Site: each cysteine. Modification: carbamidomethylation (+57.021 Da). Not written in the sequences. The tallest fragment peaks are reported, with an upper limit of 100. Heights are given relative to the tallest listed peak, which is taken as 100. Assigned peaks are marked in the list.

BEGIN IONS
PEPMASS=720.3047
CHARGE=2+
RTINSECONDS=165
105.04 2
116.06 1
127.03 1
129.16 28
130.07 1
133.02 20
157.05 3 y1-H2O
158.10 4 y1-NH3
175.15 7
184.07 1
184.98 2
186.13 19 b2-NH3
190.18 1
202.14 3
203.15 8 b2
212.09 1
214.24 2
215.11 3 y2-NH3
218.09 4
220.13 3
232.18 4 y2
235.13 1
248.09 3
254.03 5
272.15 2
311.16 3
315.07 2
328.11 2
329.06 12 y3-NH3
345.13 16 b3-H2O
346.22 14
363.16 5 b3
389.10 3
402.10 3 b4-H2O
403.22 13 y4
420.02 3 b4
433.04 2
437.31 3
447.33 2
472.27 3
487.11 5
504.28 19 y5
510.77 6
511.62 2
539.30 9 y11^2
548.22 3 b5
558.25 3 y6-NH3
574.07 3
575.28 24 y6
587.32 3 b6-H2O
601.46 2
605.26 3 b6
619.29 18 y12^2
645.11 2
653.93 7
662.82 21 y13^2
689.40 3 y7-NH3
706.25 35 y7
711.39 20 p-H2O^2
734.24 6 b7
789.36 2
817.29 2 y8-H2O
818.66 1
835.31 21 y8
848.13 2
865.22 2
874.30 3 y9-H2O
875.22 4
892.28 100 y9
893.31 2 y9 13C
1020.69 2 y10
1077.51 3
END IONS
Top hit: DSCGKGEMATGNGR
Conf.: confident, 99%
Mods: only the fixed ones
Error: +1.3 ppm
Matched intensity: 70%
Backbone bonds with an ion: 11 of 13
Precursor neutral mass: 1438.595 Da
Residues the ladder does not order: G11-N12, G13-R14

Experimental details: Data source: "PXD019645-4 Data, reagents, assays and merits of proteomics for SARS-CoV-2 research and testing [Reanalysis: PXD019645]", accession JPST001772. The enzyme used for digestion was trypsin. MS used: Orbitrap Fusion Lumos. MS2 resolution: low (0.5 m/z tolerance).